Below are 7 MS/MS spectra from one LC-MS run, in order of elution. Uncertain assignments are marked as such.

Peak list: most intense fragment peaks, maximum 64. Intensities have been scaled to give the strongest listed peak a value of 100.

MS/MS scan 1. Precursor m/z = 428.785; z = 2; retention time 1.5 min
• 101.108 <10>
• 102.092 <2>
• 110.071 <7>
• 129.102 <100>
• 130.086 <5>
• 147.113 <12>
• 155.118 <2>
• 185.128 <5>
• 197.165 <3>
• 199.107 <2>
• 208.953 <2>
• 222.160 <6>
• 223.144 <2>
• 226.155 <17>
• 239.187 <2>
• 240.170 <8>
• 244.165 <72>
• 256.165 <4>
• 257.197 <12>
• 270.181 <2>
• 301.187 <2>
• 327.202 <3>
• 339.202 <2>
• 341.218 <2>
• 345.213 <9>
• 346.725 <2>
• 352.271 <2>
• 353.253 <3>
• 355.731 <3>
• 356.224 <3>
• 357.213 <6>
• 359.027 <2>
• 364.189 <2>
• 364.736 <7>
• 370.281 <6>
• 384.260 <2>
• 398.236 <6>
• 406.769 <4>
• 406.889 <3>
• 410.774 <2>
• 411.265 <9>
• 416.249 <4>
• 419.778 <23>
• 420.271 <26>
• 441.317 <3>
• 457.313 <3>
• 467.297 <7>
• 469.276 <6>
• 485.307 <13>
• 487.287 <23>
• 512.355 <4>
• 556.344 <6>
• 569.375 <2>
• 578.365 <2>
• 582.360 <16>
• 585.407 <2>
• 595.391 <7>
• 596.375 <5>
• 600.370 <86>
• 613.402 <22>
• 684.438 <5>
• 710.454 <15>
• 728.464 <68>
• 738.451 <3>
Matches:
1) KKLAATPK (near certain)
Annotated peaks:
101.108 a1
129.102 y1-H2O
130.086 y1-NH3
147.113 y1
185.128 internal LA
199.107 internal TP
226.155 y2-H2O
239.187 b2-H2O
240.170 b2-NH3
244.165 y2
256.165 internal LAA
257.197 b2
327.202 y3-H2O
345.213 y3
346.725 b7-H2O^2
352.271 b3-H2O
353.253 b3-NH3
355.731 b7^2
356.224 y7-NH3^2
357.213 internal LAAT
364.736 y7^2
370.281 b3
384.260 internal KLAA
398.236 y4-H2O
416.249 y4
419.778 prec-H2O^2
420.271 prec-NH3^2
441.317 b4
469.276 y5-H2O
487.287 y5
512.355 b5
582.360 y6-H2O
585.407 a6
595.391 b6-H2O
596.375 b6-NH3
600.370 y6
613.402 b6
710.454 b7
728.464 y7

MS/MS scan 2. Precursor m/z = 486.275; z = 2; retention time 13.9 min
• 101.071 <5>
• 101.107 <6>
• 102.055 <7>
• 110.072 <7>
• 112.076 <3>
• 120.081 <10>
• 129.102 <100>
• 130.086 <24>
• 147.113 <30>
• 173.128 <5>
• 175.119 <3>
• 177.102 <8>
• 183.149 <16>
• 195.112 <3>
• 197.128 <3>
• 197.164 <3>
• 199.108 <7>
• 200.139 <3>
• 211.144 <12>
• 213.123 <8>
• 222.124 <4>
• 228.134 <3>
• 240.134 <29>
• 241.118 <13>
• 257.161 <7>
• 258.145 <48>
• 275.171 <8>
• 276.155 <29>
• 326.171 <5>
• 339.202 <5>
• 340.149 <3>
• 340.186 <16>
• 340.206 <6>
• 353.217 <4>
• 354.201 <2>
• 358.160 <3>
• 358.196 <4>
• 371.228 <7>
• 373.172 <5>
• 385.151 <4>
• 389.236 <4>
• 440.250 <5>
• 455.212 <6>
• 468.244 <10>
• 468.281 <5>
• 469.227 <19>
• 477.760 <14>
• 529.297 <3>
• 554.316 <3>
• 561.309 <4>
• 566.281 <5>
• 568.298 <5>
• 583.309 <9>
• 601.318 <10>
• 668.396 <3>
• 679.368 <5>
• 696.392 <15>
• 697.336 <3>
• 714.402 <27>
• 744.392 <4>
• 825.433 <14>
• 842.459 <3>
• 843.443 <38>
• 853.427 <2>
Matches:
1) KEEPVLEK (near certain)
Annotated peaks:
101.107 a1
102.055 immonium E
129.102 y1-H2O
130.086 y1-NH3
147.113 y1
197.128 internal PV
240.134 b2-H2O
241.118 b2-NH3
258.145 b2
276.155 y2
326.171 internal EPV
340.186 b6-NH3^2
371.228 y3-H2O
389.236 y3
455.212 internal EEPV
477.760 prec-NH3^2
566.281 b5-NH3
583.309 b5
668.396 a6
679.368 b6-NH3
696.392 b6
714.402 y6
825.433 b7
843.443 y7

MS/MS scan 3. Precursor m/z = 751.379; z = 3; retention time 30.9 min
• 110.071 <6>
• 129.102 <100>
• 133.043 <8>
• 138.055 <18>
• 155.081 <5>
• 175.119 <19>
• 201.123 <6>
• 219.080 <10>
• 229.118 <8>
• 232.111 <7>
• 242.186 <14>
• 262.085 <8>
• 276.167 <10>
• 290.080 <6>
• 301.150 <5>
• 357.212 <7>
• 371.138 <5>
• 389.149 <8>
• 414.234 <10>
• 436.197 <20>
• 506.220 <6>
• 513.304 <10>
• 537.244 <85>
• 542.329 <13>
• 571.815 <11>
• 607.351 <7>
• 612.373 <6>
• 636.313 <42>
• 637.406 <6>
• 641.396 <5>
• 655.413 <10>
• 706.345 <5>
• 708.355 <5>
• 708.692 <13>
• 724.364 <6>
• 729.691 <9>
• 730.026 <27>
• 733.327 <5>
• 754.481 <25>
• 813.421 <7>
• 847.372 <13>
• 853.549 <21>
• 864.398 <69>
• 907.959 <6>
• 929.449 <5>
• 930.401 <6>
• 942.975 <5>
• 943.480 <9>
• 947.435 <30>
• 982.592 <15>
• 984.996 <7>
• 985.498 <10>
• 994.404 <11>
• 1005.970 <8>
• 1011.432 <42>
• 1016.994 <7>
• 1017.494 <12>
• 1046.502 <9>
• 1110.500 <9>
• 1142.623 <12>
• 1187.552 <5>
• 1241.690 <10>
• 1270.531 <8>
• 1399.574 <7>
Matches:
1) LKDGKLVVEC(+57.02)VM(+15.99)NNVTC(+57.02)TR (near certain)
Annotated peaks:
133.043 immonium C(cam)
175.119 y1
201.123 internal VT
229.118 internal VE
242.186 b2
262.085 internal M(+15.99)N
276.167 y2
290.080 internal EC(+57.02)
301.150 internal KDG
357.212 b3
371.138 internal VEC(+57.02)-H2O
389.149 internal VEC(+57.02)
414.234 b4
436.197 y3
506.220 y8^2
537.244 y4
542.329 b5
571.815 b10^2
636.313 y5
637.406 b6-H2O
655.413 b6
733.327 y6-NH3
754.481 b7
847.372 y7-NH3
853.549 b8
864.398 y7
947.435 y8-CH4SO
982.592 b9
994.404 y8-NH3
1005.970 y17^2
1011.432 y8
1046.502 y9-CH4SO
1110.500 y9
1142.623 b10
1241.690 b11
1270.531 y10
1399.574 y11

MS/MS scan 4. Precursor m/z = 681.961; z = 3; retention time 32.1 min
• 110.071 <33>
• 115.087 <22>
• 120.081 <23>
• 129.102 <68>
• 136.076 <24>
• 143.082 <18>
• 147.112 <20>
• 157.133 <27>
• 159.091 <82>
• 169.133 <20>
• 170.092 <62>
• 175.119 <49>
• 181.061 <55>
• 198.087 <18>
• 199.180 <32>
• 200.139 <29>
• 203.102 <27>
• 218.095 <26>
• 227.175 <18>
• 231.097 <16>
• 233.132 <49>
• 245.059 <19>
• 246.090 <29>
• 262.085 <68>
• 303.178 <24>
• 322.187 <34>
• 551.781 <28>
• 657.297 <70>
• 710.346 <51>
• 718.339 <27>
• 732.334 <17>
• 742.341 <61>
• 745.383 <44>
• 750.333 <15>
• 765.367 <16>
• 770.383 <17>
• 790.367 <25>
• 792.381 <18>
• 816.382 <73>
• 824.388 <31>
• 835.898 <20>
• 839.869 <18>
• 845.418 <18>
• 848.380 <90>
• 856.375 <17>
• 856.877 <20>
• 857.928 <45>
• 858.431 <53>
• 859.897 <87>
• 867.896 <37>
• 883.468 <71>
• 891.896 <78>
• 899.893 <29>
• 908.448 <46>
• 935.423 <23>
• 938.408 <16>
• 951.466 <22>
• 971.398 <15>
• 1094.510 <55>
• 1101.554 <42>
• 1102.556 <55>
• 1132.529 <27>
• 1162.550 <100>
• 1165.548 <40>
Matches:
1) NM(+15.99)SPDLRQDFNM(+15.99)MEQR (toss-up)
2) NM(+15.99)SPDLRQDFNMM(+15.99)EQR (long shot)
Localization is not certain.
Annotated peaks, assuming the first:
120.081 immonium F
175.119 y1
198.087 b2-CH4SO
245.059 b2-NH3
262.085 b2
303.178 y2
710.346 y11-CH4SO^2
742.341 y11^2
816.382 y13-CH4SO^2
839.869 y13-NH3^2
848.380 y13^2
859.897 y14-CH4SO^2
891.896 y14^2
971.398 y7

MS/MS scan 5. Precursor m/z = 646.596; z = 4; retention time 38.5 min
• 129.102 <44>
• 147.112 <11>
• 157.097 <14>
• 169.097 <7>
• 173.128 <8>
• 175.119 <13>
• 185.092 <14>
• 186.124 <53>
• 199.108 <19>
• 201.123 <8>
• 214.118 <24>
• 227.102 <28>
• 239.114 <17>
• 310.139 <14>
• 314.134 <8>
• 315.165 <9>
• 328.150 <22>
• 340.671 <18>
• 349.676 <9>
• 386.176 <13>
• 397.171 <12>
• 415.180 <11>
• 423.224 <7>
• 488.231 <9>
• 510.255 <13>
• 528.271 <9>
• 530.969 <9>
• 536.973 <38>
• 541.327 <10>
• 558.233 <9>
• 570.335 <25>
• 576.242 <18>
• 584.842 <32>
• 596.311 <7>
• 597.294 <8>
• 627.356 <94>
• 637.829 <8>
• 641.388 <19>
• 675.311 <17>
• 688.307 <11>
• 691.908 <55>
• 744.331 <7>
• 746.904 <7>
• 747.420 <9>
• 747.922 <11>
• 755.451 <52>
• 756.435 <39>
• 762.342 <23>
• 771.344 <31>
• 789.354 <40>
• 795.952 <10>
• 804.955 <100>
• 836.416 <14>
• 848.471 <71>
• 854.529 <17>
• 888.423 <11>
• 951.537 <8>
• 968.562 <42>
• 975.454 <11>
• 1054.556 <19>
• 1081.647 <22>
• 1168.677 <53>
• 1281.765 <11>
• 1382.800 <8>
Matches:
1) NVKEGC(+57.02)TVSPETISLNVKGPGLQR (near certain)
Annotated peaks:
157.097 internal SP-CO
173.128 internal TV-CO
175.119 y1
185.092 internal SP
186.124 a2
199.108 internal PE-CO
201.123 internal TV
214.118 b2
227.102 internal PE
310.139 internal PET-H2O
314.134 internal SPE
315.165 internal KEG
328.150 internal PET
386.176 b7-H2O^2
415.180 internal SPET
488.231 b9^2
536.973 y15^3
541.327 y10^2
570.335 y5
584.842 y11^2
627.356 y6
641.388 y12^2
688.307 b6
691.908 y13^2
747.420 y14-H2O^2
747.922 y14-NH3^2
755.451 y7
756.435 y14^2
771.344 b7-H2O
789.354 b7
795.952 y15-H2O^2
804.955 y15^2
848.471 y16^2
888.423 b8
951.537 y9-NH3
968.562 y9
975.454 b9
1081.647 y10
1168.677 y11
1281.765 y12
1382.800 y13

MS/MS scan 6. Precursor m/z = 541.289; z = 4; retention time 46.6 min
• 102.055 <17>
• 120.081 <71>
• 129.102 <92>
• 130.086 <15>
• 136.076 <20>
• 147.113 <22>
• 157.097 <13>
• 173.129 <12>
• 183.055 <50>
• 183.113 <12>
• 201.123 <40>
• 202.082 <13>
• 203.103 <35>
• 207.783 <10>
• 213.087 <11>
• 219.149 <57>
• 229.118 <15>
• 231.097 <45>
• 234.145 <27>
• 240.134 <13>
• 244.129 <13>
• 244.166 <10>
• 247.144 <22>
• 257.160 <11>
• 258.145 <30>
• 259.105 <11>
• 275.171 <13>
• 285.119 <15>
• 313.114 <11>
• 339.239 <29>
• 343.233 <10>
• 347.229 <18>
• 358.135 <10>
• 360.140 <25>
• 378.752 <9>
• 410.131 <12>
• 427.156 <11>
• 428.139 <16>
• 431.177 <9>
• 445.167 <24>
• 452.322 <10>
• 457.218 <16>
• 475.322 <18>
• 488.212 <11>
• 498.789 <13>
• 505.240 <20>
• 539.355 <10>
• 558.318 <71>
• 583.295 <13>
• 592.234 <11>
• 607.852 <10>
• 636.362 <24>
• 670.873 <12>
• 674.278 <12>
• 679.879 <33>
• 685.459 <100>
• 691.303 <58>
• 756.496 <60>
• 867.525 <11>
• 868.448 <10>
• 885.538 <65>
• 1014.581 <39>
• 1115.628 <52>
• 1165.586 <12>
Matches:
1) VFSNGADLSGVTEEAPLKLSK (near certain)
Annotated peaks:
102.055 immonium E
120.081 immonium F
129.102 y1-H2O
130.086 y1-NH3
147.113 y1
157.097 internal GV
173.129 internal LS-CO
183.113 internal LS-H2O
201.123 internal LS
202.082 internal SN
203.103 internal TE-CO
213.087 internal TE-H2O
219.149 a2
229.118 internal DL
231.097 internal TE
234.145 y2
240.134 internal LSG-H2O
244.129 internal SGV
247.144 b2
258.145 internal LSG
259.105 internal SNG
339.239 internal PLK
343.233 y6^2
347.229 y3
358.135 internal NGAD
360.140 internal TEE
378.752 y7^2
431.177 internal TEEA
452.322 internal PLKL
475.322 y4
488.212 b5-NH3
498.789 y9-H2O^2
505.240 b5
539.355 internal PLKLS
558.318 y10^2
607.852 y11^2
636.362 y12^2
670.873 y13-H2O^2
674.278 b7-NH3
679.879 y13^2
685.459 y6
691.303 b7
756.496 y7
867.525 y8-H2O
885.538 y8
1014.581 y9
1115.628 y10

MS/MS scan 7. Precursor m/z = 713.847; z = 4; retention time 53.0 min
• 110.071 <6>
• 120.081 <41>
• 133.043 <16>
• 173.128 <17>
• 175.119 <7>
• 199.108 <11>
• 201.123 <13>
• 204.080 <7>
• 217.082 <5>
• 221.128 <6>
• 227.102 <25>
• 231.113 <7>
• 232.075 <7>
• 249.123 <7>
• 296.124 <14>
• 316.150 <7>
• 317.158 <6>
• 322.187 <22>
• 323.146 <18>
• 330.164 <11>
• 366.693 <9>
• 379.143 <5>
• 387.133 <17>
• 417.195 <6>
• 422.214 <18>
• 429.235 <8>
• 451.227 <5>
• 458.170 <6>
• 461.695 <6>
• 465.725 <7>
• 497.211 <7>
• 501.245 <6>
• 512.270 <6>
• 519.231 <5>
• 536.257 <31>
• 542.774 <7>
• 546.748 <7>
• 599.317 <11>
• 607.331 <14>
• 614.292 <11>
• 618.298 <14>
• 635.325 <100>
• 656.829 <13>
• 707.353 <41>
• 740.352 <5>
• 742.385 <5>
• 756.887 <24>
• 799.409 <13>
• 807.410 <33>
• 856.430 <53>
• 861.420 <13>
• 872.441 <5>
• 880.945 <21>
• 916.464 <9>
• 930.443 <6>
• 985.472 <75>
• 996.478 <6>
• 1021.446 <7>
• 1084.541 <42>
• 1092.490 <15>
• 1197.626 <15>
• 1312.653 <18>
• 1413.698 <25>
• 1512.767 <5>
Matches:
1) ANHVNVPEC(+57.02)AFTVTDLVEGGKYEFR (near certain)
Annotated peaks:
110.071 immonium H
120.081 immonium F
133.043 immonium C(cam)
173.128 internal TV-CO
175.119 y1
199.108 internal PE-CO
201.123 internal TV
204.080 internal C(+57.02)A-CO
217.082 internal TD
221.128 internal FT-CO
227.102 internal PE
231.113 internal FT-H2O
232.075 internal C(+57.02)A
249.123 internal FT
316.150 internal VTD
322.187 y2
323.146 b3
330.164 internal TDL
366.693 b7^2
379.143 internal C(+57.02)AF
387.133 internal PEC(+57.02)
417.195 internal TVTD
422.214 b4
429.235 internal VTDL
451.227 y3
458.170 internal PEC(+57.02)A
519.231 b5-NH3
536.257 b5
542.774 y9^2
546.748 b10^2
599.317 y10^2
607.331 a6
614.292 y4
618.298 b6-NH3
635.325 b6
656.829 y11^2
707.353 y12^2
742.385 y5
756.887 y13^2
799.409 y6
807.410 y14^2
856.430 y7
861.420 b8
880.945 y15^2
916.464 y16^2
985.472 y8
996.478 y17^2
1021.446 b9
1084.541 y9
1092.490 b10
1197.626 y10
1312.653 y11
1413.698 y12
1512.767 y13

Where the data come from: The sample is from Homo sapiens. Sample details: material: right atrium biopsy; clinical group: mitral valve regurgitation; fraction: 11. The proteins underwent trypsin digestion. Data were collected with HCD fragmentation on Q Exactive.